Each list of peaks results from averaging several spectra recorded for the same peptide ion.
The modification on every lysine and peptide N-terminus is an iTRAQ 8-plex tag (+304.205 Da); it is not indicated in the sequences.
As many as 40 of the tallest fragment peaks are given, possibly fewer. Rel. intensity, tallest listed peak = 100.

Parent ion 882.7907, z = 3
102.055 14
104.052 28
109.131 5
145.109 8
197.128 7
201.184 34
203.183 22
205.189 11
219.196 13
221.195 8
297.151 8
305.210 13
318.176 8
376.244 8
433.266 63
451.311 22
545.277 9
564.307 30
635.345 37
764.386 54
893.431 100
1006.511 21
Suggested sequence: QMAEEITSMLVADGVSNDK
Estimated confidence: fairly confident
Modified residues: only the fixed ones | Formula: C97[13C]14H188N28[15N]2O39S2 | Monoisotopic mass: 2645.3502 Da | Residues the ladder does not order: T7-D18
What each peak is: Imm-E (102.055) | Imm-M (104.052) | cleaved tag (305.210) | b1 (433.266) | y1 (451.311) | b2 (564.307) | b3 (635.345) | b4 (764.386) | b5 (893.431) | b6 (1006.511)

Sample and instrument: organism=Arabidopsis thaliana. Precursor fragmentation: HCD.